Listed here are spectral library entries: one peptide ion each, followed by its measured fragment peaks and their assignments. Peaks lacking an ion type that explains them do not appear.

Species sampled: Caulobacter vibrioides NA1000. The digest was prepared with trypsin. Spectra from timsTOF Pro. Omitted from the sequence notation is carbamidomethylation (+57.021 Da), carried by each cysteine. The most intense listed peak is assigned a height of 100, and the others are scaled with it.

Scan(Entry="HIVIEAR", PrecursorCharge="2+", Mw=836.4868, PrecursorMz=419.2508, ions={223.153: (16, "a2"), 229.127: (2, "y2-NH3"), 332.209: (11, "b3-H2O"), 358.169: (3, "y3-NH3"), 375.196: (3, "y3"), 455.286: (4, "internal-IVIE"), 488.285: (15, "y4"), 570.323: (2, "y5-NH3"), 587.350: (100, "y5"), 683.407: (3, "y6-NH3"), 700.434: (74, "y6"), 837.496: (11, "precursor")})
Confidence in the match: 99%

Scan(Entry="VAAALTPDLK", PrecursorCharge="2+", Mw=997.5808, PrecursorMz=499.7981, ions={242.187: (3, "y2-H2O"), 260.198: (20, "y2"), 472.276: (33, "y4"), 573.321: (55, "y5"), 668.391: (12, "y6-H2O"), 669.388: (13, "y6-NH3"), 686.409: (87, "y6"), 739.438: (9, "y7-H2O"), 757.442: (62, "y7"), 811.470: (8, "y8-NH3"), 828.482: (100, "y8"), 881.501: (5, "y9-H2O"), 882.503: (9, "y9-NH3"), 899.522: (8, "y9")})
Confidence in the match: 99%

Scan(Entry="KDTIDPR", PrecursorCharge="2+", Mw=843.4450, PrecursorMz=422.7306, ions={226.119: (2, "b2-H2O"), 244.131: (1, "b2"), 254.160: (2, "y2-H2O"), 255.145: (13, "y2-NH3"), 272.171: (100, "y2"), 312.153: (2, "internal-DTI-H2O"), 330.165: (2, "internal-DTI"), 345.175: (4, "b3"), 370.169: (2, "y3-NH3"), 427.220: (1, "internal-TIDP"), 440.251: (2, "b4-H2O"), 445.193: (2, "internal-DTID"), 500.280: (2, "y4"), 545.292: (6, "a5"), 555.277: (9, "b5-H2O"), 556.265: (6, "b5-NH3"), 573.288: (23, "b5"), 601.328: (18, "y5"), 698.344: (2, "y6-H2O"), 699.328: (2, "y6-NH3"), 716.355: (17, "y6"), 844.451: (2, "precursor")})
Confidence in the match: 98%